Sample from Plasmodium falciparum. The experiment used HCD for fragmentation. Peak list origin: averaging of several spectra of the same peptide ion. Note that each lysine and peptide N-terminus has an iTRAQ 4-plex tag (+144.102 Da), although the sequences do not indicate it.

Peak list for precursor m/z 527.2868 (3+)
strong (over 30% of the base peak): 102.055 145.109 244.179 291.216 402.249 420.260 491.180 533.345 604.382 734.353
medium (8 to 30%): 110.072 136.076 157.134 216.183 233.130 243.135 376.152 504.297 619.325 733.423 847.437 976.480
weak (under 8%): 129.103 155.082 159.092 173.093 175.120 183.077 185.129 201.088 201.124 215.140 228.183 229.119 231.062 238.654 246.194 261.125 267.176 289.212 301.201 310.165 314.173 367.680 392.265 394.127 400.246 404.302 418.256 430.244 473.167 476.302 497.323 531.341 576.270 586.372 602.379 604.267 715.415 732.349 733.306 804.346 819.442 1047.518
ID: VPYDDLEALEK
Estimated confidence: 99%
Modifications: only the fixed ones
Calculated mass: 1578.8385 Da
Cleavages seen: 9 of 10
Order not shown by the fragments: P2-Y3
Peak annotations: 102.06 E immonium; 136.08 Y immonium; 145.11 tag ion; 157.13 internal AL-CO; 173.09 internal EA-CO; 183.08 internal EA-H2O; 185.13 internal AL; 201.09 internal EA; 201.12 internal DL-CO; 215.14 internal LE-CO; 216.18 a1; 229.12 internal DL; 231.06 internal DD; 233.13 internal PY-CO; 243.14 internal LE; 244.18 b1; 261.13 internal PY; 267.18 y3²⁺; 291.22 y1; 314.17 internal LEA; 376.15 internal PYD; 394.13 internal YDD; 402.25 y2-H2O; 420.26 y2; 476.30 a3; 491.18 internal PYDD; 504.30 b3; 533.35 y3; 586.37 y4-H2O; 604.27 internal PYDDL; 604.38 y4; 619.33 b4; 715.42 y5-H2O; 733.31 internal PYDDLE; 733.42 y5; 734.35 b5; 819.44 a6; 847.44 b6; 976.48 b7; 1047.52 b8